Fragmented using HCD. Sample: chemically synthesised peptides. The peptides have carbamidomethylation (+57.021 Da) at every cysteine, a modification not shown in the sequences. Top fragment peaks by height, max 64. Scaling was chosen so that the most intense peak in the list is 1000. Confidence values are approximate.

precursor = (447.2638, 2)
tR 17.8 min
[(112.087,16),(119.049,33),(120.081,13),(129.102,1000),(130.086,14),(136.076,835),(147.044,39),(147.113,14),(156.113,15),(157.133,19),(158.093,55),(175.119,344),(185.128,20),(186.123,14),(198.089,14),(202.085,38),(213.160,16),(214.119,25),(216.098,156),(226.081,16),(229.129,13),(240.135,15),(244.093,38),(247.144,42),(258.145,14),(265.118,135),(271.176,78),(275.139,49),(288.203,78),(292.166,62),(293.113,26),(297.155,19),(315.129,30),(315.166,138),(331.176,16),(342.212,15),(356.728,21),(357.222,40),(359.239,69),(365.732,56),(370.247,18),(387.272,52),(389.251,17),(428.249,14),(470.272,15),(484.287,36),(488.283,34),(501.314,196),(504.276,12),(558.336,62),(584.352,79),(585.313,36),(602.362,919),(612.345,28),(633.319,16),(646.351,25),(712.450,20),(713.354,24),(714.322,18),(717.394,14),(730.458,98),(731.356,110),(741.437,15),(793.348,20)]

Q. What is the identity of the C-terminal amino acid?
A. Arginine (R).

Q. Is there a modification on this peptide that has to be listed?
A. No, none to report.

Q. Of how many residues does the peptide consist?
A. The peptide has 7 residues.

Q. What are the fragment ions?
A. 112.087 = imm. R-NH3, 136.076 = imm. Y, 158.093 = y1-NH3, 175.119 = y1, 186.123 = internal NV-CO, 198.089 = internal TN-H2O, 213.160 = internal VI, 214.119 = internal NV, 216.098 = internal TN, 271.176 = y2-NH3, 275.139 = b2-NH3, 288.203 = y2, 292.166 = b2, 297.155 = internal TNV-H2O, 315.166 = internal TNV, 356.728 = y6-H2O^2, 357.222 = y6-NH3^2, 365.732 = y6^2, 370.247 = y3-NH3, 387.272 = y3, 428.249 = internal TNVI, 484.287 = y4-NH3, 501.314 = y4, 584.352 = y5-H2O, 602.362 = y5, 712.450 = y6-H2O, 730.458 = y6

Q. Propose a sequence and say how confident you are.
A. {"YKTNVIR": "99%"}

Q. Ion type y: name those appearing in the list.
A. y1, y2, y3, y4, y5 and y6.

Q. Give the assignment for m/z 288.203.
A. m/z 288.203 is assigned as y2, that is, the last 2 residues (IR), charge 1+.

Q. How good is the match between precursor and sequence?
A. Compared with the calculated m/z (447.2638), the error amounts to 0.0 ppm.

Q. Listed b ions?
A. b2.